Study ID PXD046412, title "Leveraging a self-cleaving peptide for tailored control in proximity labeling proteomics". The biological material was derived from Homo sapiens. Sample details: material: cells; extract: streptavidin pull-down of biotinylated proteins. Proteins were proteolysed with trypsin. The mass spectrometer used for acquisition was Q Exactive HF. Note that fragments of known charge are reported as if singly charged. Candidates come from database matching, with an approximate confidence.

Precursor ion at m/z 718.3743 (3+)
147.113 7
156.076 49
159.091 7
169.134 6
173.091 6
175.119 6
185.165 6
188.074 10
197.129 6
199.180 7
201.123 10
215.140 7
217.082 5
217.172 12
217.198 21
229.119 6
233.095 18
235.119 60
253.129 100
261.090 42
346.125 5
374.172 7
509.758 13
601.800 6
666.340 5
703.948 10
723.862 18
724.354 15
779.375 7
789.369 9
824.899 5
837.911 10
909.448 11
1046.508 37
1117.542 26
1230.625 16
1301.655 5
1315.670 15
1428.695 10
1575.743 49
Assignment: MEIVDHALHALTDEVIIPH
Confidence in the match: 99%
Competing matches: none in contention
Chemical formula: C96H153N25O29S | Precursor error: +1.1 ppm | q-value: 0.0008 | Source protein: Catenin delta-1 (CTNND1, O60716) | Position in protein: 487-505 | Protein's organism: Homo sapiens | Precursor neutral mass: 2152.101 Da
Ion assignments: 253.129 -> y2; 235.119 -> y2-H2O; 1575.743 -> b14; 156.076 -> y1; 261.090 -> b2; 1046.508 -> b9; 1117.542 -> b10; 233.095 -> a2; 1230.625 -> b11; 909.448 -> b8; 837.911 -> b15²⁺; 201.123 -> int EV-CO; 1428.695 -> b13-H2O; 374.172 -> b3; 779.375 -> b14-H2O²⁺; 215.140 -> int LT; 197.129 -> int LT-H2O; 229.119 -> int EV; 217.082 -> int TD; 346.125 -> int TDE; 666.340 -> b12²⁺